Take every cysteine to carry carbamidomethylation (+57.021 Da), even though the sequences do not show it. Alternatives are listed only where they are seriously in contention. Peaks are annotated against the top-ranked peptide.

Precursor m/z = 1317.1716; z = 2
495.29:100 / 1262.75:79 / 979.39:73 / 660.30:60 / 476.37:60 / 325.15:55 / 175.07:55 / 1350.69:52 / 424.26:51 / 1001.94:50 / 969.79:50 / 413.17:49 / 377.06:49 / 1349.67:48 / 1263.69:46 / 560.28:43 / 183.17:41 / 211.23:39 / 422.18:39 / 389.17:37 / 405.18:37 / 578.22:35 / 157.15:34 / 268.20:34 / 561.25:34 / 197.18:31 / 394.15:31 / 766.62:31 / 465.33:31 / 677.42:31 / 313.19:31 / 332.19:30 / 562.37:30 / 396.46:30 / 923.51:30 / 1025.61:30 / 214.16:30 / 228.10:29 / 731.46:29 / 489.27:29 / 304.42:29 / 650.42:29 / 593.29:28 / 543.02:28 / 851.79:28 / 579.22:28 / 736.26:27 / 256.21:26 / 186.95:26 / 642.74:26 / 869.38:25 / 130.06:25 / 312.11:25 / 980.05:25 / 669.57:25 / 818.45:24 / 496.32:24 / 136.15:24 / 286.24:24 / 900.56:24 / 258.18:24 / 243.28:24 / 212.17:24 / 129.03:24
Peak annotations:
- y1 +R, 175.07
- y2 +H, 312.11
- y7, 923.51
- y10 +PEI, 1262.75
- y11 +S, 1349.67
- y18²⁺, 979.39
- b2 +GV, 157.15
- b6, 578.22
- b7 +V, 677.42
- b6-H2O, 560.28
- b7-NH3, 660.30
- b9-H2O, 869.38
- a2, 129.03
- a3, 243.28
- imm(Y), 136.15
- y10 M+1, 1263.69
Top candidate: GVNSGYVPLGGVAISPEIYETFAHR 90%
PTMs: none
Elemental formula: C120H181N31O36
Theoretical neutral mass: 2632.3286 Da
Precursor mass error: +0.0 ppm
Explained intensity: 28%
Protein: Adenosylmethionine--8-amino-7-oxononanoate transaminase (MSMEG_2450, A0QV52)
Position in protein: 294-318
Taxon: Mycolicibacterium smegmatis

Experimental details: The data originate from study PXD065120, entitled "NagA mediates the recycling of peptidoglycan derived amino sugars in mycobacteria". In terms of species, the sample is from Mycolicibacterium smegmatis. Conditions of this sample: material: whole cells; medium: Middlebrook 7H9; time: mid-exponential phase (OD600 0.8); genotype: wild type. The digestion used trypsin. Spectra from Orbitrap Fusion. Fragments were measured at unit resolution, so match them within 0.5 m/z.